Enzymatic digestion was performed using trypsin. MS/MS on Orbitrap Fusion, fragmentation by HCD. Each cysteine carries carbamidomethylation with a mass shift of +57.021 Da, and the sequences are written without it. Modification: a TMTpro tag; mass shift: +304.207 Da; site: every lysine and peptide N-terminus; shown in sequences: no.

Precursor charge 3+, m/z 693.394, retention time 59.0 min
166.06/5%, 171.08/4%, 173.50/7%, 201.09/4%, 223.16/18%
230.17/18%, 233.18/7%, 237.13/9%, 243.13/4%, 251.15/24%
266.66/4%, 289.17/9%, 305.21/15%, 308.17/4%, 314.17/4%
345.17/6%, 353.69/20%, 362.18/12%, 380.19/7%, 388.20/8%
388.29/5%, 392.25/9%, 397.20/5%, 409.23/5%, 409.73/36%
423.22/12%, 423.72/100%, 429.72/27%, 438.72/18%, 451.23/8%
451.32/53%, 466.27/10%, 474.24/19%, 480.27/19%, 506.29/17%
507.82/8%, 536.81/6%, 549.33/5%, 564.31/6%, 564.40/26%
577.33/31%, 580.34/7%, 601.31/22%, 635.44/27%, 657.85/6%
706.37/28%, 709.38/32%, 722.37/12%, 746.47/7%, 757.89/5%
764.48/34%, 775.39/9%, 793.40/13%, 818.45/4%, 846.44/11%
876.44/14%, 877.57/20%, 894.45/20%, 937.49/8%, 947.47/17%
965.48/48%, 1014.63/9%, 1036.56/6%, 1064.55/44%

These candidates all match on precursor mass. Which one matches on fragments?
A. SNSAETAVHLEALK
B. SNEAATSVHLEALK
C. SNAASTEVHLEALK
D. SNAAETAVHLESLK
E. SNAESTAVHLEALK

Answer: E, SNAESTAVHLEALK. Looking at matched b and y ions, we get 17 for A, 16 for B, 16 for C, 6 for D and 19 for E.

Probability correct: 0.99
Matched peaks:
AE internal: 201.09
HL-CO internal: 223.16
VH internal: 237.13
LE internal: 243.13
HL internal: 251.15
tag ion: 305.21
AVH internal: 308.17
LEA internal: 314.17
HLE-H2O internal: 362.18
HLE internal: 380.19
b1: 392.25
HLEA internal: 451.23
y1: 451.32
b2: 506.29
y6^2: 507.82
a3: 549.33
y2: 564.40
b3: 577.33
b9^2: 601.31
y3: 635.44
b10^2: 657.85
b4: 706.37
b11^2: 722.37
y4-H2O: 746.47
b12^2: 757.89
y4: 764.48
b5-H2O: 775.39
b5: 793.40
b6-H2O: 876.44
y5: 877.57
b6: 894.45
a7: 937.49
b7-H2O: 947.47
b7: 965.48
y6: 1014.63
a8: 1036.56
b8: 1064.55